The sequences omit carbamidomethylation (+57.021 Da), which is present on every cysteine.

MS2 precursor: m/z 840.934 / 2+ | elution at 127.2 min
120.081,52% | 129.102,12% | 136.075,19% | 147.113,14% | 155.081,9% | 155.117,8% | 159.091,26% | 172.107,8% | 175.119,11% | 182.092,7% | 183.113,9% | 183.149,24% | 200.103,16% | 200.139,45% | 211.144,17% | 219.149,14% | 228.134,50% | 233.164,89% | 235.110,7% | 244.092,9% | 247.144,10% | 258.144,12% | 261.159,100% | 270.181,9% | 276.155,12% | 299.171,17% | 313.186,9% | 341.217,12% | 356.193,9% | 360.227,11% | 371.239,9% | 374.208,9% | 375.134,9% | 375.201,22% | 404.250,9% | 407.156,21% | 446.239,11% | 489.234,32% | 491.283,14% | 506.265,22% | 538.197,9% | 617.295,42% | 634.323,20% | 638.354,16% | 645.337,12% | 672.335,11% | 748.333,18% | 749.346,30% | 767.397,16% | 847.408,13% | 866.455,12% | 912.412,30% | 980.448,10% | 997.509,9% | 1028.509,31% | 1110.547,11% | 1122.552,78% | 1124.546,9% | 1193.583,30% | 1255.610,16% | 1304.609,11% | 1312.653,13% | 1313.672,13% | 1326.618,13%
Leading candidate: IFVQAPIYDQMVEK (confidence 99%)
Modified residues: none
Chemical formula: C78H121N17O22S
Neutral mass: 1679.853 Da
Order not shown by the fragments: I1-F2, P6-I7, M11-V12
Fragment annotation:
- y1, 147.113
- y2, 276.155
- y4, 506.265
- y5, 634.323
- y6, 749.346
- y7, 912.412
- y9, 1122.552
- y10, 1193.583
- b2, 261.159
- b3, 360.227
- y1-18, 129.102
- y2-18, 258.144
- y4-17, 489.234
- y5-17, 617.295
- y11-17, 1304.609
- a2, 233.164
- internal QA-28, 172.107
- internal PI-28, 183.149
- internal QA, 200.103
- internal VQ-28, 200.139
- internal PI, 211.144
- internal FV-28, 219.149
- internal VQ, 228.134
- internal DQ, 244.092
- internal FV, 247.144
- internal VQA, 299.171
- internal PIY, 374.208
- internal DQM, 375.134
- internal FVQ, 375.201
- internal YDQ, 407.156
- internal FVQA, 446.239
- internal YDQM, 538.197
- internal PIYDQM, 748.333
- immonium F, 120.081
- immonium Y, 136.075

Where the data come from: Species of origin: Schistosoma mansoni. Sample details: material: male head; time: adult, 45 days after mouse infection; sex: male. Peptides were generated by digestion with trypsin.